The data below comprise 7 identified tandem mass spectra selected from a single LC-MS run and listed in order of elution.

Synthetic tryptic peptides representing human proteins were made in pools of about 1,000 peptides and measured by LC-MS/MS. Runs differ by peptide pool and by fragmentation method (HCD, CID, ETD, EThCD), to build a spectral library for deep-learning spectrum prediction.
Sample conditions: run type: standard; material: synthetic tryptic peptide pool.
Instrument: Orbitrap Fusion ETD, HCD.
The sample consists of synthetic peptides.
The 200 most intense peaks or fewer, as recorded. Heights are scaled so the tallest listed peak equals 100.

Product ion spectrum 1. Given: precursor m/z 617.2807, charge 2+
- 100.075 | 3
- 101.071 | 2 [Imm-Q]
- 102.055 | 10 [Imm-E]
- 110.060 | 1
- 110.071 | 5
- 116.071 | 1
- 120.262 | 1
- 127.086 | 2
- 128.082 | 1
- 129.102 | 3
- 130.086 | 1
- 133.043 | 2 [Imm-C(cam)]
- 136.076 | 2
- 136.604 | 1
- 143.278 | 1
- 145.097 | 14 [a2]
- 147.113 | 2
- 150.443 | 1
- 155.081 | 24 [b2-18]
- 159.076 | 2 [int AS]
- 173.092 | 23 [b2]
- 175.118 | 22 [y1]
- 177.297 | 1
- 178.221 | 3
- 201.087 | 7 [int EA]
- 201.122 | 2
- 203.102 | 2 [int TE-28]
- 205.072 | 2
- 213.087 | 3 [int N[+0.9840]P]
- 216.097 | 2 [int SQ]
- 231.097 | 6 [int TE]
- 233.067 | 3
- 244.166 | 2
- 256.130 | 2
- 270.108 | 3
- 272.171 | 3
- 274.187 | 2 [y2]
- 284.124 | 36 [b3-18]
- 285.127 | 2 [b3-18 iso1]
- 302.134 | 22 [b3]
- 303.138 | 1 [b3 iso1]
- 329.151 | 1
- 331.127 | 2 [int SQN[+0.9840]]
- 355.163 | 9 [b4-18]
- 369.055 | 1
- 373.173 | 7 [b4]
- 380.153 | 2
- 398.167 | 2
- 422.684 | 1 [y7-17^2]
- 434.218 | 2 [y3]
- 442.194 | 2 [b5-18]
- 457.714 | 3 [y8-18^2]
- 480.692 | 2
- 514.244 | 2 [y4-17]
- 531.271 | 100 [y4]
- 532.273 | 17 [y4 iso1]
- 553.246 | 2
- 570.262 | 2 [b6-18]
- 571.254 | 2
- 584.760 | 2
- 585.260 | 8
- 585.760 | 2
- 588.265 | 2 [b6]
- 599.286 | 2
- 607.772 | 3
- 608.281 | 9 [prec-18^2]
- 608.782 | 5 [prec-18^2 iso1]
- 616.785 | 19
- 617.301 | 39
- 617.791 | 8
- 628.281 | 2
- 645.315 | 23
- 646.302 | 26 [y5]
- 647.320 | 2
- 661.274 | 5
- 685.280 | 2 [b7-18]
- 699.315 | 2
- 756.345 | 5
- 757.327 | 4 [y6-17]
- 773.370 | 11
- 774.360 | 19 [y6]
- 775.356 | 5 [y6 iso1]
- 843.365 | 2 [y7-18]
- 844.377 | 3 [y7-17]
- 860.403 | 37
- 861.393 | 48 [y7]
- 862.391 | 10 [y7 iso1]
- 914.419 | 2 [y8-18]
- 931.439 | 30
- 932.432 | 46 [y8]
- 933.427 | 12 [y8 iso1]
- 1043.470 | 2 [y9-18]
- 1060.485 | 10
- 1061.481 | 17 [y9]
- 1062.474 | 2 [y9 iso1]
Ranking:
  ATEASQN[+0.9840]PC[+57.0215]VR: 90%
  ATEASQ[+0.9840]NPC[+57.0215]VR: 5%
Explained intensity: 67%

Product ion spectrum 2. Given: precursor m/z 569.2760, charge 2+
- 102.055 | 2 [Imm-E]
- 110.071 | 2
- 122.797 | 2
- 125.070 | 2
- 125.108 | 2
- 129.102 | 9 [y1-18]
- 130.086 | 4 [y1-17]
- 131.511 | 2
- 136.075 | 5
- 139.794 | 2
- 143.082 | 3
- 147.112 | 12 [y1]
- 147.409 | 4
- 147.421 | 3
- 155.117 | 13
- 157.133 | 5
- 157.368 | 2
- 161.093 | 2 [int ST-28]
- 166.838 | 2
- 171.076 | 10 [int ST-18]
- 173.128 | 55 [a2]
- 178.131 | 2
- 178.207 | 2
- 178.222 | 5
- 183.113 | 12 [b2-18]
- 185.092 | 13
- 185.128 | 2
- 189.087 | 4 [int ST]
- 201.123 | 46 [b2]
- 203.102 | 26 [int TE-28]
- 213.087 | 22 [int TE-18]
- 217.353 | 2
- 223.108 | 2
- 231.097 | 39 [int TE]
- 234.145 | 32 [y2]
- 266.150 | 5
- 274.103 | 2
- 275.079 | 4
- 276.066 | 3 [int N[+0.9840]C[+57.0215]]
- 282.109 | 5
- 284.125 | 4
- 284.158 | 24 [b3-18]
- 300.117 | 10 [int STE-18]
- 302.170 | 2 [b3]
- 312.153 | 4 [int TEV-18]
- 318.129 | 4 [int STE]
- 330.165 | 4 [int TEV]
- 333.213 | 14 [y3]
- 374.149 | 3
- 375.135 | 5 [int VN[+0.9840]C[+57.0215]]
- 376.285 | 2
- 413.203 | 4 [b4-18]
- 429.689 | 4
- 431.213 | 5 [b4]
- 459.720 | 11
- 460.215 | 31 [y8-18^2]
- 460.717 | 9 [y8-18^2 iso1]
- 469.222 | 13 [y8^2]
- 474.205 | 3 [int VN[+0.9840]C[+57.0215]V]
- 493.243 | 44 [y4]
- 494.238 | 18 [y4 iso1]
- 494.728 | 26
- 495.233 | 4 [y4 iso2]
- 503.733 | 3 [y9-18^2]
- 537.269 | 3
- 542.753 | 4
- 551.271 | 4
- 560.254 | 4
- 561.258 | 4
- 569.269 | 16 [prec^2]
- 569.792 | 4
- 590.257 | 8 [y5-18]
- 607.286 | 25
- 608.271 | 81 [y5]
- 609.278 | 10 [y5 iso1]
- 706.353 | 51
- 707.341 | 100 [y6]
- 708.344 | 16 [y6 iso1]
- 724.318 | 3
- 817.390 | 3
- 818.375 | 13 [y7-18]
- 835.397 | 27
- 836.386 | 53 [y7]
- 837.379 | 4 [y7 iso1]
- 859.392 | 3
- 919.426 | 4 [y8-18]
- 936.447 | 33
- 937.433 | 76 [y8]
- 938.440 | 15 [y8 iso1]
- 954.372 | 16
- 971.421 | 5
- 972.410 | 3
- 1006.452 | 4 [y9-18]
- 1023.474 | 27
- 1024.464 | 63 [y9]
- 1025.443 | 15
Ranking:
  LSTEVN[+0.9840]C[+57.0215]VSK: 98%
Explained intensity: 71%

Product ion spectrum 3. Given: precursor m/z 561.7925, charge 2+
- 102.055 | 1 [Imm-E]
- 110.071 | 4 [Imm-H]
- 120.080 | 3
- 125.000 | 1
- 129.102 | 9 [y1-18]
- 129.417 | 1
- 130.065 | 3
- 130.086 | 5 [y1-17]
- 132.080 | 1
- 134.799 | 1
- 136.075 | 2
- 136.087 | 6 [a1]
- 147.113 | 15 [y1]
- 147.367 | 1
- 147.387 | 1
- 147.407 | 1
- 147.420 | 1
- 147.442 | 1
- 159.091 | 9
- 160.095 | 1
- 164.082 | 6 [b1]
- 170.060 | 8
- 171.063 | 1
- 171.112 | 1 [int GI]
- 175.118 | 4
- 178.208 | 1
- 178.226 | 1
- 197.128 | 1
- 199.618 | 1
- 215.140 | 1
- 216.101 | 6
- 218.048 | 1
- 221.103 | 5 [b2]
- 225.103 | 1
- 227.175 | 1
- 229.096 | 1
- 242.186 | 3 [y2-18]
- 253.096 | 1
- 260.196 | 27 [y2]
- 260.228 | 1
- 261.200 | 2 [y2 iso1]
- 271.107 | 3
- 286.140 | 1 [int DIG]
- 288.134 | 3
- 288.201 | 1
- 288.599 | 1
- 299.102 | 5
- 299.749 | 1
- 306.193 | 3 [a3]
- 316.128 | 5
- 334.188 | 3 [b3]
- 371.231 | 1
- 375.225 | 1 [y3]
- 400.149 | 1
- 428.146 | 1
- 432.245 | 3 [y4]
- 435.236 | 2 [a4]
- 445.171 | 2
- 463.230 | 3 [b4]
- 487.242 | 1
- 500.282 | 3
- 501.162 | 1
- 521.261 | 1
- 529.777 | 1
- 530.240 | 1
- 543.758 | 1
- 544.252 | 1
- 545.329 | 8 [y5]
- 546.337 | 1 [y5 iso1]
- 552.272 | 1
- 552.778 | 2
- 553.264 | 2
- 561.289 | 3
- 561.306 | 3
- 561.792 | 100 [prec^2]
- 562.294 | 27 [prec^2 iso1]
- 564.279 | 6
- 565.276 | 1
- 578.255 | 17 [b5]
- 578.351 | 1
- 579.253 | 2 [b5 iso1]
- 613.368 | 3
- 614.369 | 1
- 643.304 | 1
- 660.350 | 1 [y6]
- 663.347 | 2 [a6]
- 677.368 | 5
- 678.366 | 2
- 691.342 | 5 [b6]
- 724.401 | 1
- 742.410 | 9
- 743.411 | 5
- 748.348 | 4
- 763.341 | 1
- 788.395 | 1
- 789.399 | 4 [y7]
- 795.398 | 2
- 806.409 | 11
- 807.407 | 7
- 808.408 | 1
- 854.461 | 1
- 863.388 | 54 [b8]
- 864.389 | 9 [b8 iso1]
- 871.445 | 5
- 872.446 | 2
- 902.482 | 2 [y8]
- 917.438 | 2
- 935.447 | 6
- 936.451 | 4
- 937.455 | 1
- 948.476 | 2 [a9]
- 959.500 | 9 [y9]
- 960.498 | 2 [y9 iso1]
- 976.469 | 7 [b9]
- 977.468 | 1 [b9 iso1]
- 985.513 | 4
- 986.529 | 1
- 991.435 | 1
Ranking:
  [+26.0157]-HGIEDIGDIK: 85%
  anything else: 15%
Explained intensity: 67%

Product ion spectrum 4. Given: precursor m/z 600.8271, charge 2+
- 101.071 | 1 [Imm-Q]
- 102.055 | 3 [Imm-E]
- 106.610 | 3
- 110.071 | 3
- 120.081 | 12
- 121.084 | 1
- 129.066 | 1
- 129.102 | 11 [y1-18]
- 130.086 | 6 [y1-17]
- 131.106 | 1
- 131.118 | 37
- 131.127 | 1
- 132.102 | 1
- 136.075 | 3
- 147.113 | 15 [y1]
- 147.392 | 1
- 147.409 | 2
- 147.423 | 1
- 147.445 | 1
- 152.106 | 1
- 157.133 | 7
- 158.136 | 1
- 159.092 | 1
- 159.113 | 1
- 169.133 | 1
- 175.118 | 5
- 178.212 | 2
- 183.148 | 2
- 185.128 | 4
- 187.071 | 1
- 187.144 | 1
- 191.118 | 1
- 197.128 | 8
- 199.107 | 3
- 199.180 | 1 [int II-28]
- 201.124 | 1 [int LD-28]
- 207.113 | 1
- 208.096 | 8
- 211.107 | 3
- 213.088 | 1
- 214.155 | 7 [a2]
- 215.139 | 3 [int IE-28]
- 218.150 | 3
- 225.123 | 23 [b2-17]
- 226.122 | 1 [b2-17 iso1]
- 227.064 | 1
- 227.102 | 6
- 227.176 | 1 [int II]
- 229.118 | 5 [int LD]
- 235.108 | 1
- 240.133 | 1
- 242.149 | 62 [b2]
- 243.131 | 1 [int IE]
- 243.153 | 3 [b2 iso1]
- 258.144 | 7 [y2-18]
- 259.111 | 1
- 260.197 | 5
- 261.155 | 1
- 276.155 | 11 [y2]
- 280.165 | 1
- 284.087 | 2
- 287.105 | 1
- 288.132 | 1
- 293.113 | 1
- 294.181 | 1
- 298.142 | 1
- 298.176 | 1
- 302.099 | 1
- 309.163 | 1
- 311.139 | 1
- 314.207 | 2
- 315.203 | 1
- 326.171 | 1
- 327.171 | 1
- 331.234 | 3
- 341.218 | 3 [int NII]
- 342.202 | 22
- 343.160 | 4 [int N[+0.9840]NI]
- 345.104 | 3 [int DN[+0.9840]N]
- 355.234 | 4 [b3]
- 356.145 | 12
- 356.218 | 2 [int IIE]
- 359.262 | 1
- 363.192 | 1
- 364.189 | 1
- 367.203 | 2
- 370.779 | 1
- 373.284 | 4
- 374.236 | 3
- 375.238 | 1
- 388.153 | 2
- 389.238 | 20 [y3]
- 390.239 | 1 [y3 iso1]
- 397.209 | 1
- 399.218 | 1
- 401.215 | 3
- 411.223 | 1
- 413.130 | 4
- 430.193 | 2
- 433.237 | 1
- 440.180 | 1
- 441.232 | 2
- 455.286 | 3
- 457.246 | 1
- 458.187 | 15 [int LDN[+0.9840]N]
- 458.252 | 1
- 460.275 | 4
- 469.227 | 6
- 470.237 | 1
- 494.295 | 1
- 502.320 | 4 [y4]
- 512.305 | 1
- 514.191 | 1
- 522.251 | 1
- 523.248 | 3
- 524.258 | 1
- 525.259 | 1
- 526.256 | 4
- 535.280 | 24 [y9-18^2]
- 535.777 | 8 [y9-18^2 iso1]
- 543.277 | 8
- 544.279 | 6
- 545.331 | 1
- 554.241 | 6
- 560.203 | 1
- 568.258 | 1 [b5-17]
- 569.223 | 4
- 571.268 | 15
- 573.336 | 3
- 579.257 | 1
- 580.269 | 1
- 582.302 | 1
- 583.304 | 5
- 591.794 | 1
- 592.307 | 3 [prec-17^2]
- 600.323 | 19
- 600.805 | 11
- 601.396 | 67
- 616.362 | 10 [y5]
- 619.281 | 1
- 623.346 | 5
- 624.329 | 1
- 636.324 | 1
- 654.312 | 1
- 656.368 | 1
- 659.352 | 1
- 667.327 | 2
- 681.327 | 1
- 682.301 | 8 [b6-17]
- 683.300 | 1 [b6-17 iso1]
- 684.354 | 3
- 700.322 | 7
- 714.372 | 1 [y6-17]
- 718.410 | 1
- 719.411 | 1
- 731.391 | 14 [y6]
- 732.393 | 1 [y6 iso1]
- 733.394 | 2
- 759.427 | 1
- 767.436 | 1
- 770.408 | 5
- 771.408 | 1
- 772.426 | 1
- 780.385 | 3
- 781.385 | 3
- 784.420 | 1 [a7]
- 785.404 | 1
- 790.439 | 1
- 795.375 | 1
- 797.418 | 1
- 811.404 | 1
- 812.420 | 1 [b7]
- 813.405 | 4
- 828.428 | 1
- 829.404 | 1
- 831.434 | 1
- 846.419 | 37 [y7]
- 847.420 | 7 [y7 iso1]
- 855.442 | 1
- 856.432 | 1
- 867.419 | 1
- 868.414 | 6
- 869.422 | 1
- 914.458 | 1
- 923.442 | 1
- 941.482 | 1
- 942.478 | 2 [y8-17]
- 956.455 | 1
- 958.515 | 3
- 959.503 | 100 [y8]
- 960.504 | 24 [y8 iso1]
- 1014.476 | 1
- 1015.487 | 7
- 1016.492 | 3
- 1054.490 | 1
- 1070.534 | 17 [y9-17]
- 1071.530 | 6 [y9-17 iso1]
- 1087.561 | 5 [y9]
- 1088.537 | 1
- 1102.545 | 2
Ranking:
  LQLDN[+0.9840]NIIEK: 95%
Explained intensity: 50%

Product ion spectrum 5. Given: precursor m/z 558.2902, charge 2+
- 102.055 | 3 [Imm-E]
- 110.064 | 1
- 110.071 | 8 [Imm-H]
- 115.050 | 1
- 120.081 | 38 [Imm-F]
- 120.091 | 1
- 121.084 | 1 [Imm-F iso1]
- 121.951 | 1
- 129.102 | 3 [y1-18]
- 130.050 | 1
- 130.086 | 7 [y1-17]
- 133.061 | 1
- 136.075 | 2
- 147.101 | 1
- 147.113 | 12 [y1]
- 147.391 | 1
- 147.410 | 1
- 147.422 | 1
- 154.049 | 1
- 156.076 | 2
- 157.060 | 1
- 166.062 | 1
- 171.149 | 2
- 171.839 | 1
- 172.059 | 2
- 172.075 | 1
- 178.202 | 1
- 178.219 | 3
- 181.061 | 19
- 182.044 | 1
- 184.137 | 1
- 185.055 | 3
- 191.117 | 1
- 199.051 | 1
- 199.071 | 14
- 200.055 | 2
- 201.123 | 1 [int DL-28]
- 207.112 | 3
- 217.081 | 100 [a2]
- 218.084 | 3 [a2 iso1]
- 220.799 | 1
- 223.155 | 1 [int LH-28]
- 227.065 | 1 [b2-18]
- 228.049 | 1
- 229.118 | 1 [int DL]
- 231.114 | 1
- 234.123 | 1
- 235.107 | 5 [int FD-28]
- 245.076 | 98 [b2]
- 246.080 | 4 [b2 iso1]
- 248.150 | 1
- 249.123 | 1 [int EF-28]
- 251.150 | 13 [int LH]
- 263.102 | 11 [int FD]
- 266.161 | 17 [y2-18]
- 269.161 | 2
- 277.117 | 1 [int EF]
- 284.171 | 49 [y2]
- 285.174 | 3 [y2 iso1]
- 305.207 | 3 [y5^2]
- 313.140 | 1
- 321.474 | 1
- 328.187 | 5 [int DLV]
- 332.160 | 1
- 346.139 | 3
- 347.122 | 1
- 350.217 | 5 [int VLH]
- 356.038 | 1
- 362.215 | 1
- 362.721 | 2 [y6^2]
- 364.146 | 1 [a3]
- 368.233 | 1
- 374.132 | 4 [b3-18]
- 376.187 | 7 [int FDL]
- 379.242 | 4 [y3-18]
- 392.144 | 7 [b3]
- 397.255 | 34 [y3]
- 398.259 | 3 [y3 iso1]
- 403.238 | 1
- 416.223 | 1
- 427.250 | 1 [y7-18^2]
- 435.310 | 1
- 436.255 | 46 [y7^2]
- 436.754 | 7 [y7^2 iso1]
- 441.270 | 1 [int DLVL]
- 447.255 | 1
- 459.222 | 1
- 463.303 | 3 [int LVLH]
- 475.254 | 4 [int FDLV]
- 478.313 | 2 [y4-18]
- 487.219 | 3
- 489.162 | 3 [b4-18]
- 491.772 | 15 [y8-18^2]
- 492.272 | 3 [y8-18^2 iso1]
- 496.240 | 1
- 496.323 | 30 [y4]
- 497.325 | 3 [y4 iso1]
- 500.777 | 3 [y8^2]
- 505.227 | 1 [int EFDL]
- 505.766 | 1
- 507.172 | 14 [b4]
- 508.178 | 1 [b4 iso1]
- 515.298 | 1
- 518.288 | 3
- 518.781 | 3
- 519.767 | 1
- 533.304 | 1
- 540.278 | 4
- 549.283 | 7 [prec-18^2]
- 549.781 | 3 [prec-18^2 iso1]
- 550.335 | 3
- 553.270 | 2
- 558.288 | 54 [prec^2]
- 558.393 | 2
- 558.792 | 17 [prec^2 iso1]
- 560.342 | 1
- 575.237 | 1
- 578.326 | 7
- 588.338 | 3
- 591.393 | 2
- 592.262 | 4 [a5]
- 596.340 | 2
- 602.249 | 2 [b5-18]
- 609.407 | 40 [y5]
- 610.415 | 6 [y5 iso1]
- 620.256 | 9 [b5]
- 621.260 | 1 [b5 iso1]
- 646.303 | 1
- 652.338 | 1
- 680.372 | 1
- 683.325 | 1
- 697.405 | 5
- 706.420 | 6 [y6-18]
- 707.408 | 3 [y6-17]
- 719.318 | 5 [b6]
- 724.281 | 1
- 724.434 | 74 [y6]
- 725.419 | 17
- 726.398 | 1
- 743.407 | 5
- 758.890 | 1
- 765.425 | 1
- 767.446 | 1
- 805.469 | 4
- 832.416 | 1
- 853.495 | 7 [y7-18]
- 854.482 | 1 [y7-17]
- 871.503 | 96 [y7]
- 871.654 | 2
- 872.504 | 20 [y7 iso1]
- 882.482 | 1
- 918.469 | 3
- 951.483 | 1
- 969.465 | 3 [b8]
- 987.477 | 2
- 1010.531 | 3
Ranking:
  DEFDLVLHK: 99%
Explained intensity: 84%
Termini: one end was not made by the enzyme

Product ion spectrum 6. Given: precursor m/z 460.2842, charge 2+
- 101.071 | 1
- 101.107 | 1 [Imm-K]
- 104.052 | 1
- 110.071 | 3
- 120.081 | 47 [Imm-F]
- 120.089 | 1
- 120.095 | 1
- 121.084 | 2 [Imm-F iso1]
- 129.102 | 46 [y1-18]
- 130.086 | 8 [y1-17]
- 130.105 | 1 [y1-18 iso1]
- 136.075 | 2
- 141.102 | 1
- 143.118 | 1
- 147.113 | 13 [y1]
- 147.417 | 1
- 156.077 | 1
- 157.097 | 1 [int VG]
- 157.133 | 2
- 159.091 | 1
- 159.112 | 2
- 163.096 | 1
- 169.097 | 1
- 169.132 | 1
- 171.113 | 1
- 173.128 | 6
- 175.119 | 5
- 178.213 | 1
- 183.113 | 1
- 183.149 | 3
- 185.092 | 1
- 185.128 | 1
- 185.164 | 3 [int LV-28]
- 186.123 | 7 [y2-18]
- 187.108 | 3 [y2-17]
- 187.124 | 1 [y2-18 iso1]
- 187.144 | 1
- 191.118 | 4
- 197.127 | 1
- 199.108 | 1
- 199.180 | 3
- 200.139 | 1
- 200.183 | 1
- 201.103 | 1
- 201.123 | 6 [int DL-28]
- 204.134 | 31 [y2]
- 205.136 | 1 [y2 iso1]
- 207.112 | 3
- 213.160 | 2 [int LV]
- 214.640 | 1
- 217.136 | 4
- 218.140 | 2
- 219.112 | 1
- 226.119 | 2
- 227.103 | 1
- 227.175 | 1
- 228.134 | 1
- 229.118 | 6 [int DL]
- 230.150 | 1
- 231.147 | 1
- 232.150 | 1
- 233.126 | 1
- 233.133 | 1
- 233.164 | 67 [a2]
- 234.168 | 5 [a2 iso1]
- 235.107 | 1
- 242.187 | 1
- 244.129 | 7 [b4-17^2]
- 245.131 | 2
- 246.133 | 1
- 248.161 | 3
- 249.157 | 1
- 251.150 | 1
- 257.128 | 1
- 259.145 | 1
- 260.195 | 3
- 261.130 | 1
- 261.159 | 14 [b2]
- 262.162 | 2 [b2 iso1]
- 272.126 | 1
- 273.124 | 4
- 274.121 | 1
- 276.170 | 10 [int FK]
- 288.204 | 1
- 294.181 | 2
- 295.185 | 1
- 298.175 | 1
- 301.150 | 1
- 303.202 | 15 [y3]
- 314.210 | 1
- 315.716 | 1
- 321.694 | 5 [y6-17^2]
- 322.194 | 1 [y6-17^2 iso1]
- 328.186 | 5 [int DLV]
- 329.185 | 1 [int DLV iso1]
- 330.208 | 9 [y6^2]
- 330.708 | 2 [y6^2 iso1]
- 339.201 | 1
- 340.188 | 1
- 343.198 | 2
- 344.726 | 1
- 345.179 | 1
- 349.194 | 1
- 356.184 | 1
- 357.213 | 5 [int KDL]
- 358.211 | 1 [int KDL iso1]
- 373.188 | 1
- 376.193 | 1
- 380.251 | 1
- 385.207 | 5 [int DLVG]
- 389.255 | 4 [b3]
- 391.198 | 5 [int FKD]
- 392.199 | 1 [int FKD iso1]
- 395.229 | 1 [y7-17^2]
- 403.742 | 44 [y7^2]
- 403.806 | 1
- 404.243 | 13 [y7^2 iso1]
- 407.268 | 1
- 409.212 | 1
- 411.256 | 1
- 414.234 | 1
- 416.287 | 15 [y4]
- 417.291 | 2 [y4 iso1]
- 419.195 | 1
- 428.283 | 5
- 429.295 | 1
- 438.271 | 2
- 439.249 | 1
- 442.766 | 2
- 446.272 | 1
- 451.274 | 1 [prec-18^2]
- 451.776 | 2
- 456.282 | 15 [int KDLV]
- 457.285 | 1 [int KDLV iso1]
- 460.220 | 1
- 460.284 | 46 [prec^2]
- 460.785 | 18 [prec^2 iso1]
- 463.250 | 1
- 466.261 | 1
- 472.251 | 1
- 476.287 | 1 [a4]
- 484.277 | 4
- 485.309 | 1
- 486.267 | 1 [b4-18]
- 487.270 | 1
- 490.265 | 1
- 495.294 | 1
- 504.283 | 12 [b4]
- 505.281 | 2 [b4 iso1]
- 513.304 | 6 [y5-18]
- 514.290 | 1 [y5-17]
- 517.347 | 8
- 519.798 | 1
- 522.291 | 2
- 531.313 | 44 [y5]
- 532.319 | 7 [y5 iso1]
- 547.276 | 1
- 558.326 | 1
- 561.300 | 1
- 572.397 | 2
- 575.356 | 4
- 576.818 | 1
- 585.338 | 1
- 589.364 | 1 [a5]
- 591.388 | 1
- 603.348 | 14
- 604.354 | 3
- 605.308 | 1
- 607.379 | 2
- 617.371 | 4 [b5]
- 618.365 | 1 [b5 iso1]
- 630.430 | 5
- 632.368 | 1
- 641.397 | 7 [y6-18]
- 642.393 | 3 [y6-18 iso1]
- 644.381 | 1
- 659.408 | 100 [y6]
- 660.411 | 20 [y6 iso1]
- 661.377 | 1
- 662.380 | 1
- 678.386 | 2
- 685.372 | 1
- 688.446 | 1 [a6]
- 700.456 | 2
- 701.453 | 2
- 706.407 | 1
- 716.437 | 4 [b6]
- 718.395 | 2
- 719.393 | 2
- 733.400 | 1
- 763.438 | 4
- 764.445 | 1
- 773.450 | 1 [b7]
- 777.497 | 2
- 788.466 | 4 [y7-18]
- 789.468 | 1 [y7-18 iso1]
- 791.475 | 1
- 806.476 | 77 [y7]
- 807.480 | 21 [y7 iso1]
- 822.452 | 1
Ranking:
  IFKDLVGK: 99%
Explained intensity: 81%
Termini: one end was not made by the enzyme

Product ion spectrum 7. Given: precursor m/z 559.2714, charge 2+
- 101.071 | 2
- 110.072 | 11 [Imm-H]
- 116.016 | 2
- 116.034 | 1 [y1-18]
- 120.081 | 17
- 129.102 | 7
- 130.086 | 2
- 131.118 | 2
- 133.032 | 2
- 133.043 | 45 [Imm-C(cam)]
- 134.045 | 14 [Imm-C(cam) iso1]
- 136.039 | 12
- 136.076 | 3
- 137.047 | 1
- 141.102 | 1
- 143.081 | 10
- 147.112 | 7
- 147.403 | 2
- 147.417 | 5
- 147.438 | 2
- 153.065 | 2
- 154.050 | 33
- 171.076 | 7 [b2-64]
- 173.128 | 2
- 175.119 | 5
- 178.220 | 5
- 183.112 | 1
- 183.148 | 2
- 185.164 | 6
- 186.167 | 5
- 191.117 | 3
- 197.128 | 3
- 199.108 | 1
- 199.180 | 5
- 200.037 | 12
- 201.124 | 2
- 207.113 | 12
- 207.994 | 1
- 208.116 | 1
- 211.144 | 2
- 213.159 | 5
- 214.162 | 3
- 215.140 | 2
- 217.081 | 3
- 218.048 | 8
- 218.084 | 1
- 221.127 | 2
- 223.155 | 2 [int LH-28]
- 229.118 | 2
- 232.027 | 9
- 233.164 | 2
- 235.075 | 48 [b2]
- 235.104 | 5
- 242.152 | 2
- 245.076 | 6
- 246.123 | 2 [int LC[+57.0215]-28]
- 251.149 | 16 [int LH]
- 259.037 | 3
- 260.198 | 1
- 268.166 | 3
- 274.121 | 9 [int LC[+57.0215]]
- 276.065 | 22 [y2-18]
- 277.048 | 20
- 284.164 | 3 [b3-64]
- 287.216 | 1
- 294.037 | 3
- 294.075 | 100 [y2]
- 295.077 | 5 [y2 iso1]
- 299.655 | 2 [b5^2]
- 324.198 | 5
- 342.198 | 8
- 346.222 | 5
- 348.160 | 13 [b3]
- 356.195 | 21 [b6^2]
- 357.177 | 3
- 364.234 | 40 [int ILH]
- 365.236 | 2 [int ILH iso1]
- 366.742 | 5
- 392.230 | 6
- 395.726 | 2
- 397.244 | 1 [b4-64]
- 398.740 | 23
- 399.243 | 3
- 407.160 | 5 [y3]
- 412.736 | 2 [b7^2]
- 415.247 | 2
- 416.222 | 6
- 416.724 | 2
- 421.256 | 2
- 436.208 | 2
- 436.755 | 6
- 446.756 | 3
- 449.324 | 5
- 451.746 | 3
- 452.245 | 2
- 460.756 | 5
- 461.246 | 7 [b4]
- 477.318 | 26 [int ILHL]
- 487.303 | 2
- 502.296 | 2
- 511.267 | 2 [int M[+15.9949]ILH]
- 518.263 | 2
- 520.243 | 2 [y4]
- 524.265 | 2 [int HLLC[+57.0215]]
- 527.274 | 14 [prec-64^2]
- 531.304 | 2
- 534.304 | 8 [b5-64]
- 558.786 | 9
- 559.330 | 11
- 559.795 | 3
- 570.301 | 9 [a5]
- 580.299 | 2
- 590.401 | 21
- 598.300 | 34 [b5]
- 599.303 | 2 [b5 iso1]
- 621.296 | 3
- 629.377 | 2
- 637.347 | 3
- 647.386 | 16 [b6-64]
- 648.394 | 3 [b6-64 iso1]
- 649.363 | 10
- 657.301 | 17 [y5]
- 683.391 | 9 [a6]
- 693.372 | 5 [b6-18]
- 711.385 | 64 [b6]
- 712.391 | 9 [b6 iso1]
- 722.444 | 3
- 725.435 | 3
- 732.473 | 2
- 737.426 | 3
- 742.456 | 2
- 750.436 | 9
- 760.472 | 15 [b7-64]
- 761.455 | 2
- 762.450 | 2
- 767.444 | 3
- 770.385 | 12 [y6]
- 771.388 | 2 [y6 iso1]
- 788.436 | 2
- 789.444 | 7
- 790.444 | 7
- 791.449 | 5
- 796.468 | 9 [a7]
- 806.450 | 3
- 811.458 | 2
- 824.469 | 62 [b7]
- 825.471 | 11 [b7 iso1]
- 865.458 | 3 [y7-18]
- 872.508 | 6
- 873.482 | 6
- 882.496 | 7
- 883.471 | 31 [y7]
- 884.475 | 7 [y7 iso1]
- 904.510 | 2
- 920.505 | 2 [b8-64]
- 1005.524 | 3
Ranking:
  SM[+15.9949]ILHLLC[+57.0215]D: 99%
Explained intensity: 60%
Termini: one end was not made by the enzyme